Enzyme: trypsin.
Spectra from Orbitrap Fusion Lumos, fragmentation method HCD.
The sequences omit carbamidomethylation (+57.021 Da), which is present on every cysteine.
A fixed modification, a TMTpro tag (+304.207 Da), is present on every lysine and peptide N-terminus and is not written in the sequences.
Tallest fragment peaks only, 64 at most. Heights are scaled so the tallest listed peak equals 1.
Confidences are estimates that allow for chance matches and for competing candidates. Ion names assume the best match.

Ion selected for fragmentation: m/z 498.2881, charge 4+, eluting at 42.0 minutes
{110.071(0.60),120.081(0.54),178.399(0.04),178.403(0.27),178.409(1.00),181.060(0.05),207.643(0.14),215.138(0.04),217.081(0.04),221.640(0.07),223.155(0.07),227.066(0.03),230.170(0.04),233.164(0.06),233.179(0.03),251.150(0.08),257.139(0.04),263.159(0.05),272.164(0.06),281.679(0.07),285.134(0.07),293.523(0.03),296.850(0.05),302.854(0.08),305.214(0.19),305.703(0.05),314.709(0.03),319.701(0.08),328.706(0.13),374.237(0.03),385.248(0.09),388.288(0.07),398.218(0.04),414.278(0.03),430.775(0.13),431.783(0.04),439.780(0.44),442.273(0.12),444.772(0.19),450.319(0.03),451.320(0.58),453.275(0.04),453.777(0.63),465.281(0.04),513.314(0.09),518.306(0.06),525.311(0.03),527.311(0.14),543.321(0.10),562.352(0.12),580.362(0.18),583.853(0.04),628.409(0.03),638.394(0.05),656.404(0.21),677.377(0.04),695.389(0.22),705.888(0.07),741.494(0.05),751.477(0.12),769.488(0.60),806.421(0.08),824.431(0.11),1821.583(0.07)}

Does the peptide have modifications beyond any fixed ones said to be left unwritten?
Negative.

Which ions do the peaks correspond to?
451.320 = y1 +K, 580.362 = y2 +E, 695.389 = y3 +D, 824.431 = y4 +E, 442.273 = b1 +H, 221.640 = b1(2+), 543.321 = b2 +T, 272.164 = b2(2+), 656.404 = b3 +L, 328.706 = b3(2+), 769.488 = b4 +L, 385.248 = b4(2+), 453.777 = b5(2+) +H, 302.854 = b5(3+), 527.311 = b6(2+) +F, 583.853 = b7(2+) +L, 705.888 = b9(2+) +ED, 562.352 = y2-H2O, 281.679 = y2-H2O(2+), 677.377 = y3-H2O, 806.421 = y4-H2O, 525.311 = b2-H2O, 263.159 = b2-H2O(2+), 638.394 = b3-H2O, 319.701 = b3-H2O(2+), 751.477 = b4-H2O, 444.772 = b5-H2O(2+), 518.306 = b6-H2O(2+), 414.278 = a1, 628.409 = a3, 741.494 = a4, 215.138 = internal-TL, 223.155 = internal-LH-CO, 251.150 = internal-LH, 257.139 = internal-HF-CO, 285.134 = internal-HF, 398.218 = internal-LHF, 465.281 = internal-TLLH, 110.071 = H immonium, 120.081 = F immonium, 305.214 = tag ion

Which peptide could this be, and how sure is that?
HTLLHFLEDEK
Estimated confidence: 99%

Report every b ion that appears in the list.
b1, b2, b3, b4, b5, b6, b7 and b9.

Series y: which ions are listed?
y1, y2, y3 and y4.

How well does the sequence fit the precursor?
Theoretical m/z 498.2868; mass error +2.6 ppm.